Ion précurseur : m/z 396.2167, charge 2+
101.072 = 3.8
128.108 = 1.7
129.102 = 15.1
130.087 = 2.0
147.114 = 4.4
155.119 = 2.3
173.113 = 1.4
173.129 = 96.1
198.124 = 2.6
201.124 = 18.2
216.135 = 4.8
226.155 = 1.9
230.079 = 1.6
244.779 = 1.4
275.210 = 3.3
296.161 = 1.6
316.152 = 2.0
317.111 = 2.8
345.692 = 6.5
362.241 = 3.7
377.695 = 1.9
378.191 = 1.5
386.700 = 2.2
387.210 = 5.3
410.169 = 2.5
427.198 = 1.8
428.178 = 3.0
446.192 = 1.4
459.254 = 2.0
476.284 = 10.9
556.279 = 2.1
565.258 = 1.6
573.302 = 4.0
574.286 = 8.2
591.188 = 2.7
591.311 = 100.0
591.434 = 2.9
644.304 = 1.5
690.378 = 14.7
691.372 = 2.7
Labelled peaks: 147.114 -> y(1) +K, 275.210 -> y(2) +K, 362.241 -> y(3) +S, 476.284 -> y(4) +N, 591.311 -> y(5) +D, 296.161 -> y(5) 2+, 690.378 -> y(6) +V, 345.692 -> y(6) 2+, 201.124 -> b(2) +TV, 316.152 -> b(3) +D, 129.102 -> y(1)-H2O, 130.087 -> y(1)-NH3, 459.254 -> y(4)-NH3, 573.302 -> y(5)-H2O, 574.286 -> y(5)-NH3, 173.129 -> a(2), 387.210 -> precursor-H2O 2+, 198.124 -> internal-SK-H2O, 216.135 -> internal-SK, 230.079 -> internal-DN, 317.111 -> internal-DNS
Ranked matches:
1. TVDNSKK | confident, 99%
Mods: none
Formula: C32H58N10O13
Precursor error: +0.5 ppm
Share of listed intensity explained: 88%
Bonds covered: 6 of 6
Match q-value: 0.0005
Protein's organism: Methanococcus maripaludis
Residues the ladder does not order: none

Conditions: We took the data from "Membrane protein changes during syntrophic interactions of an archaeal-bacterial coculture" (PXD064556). The study covers Nitratidesulfovibrio vulgaris str. Hildenborough and Methanococcus maripaludis S2. Sample details: treatment: monoculture; material: whole cells; medium: CCMA medium, anaerobic, 37 °C; time: stationary phase. Protease for the digest: trypsin. Fragment spectra were generated by HCD and measured on Orbitrap Exploris 480.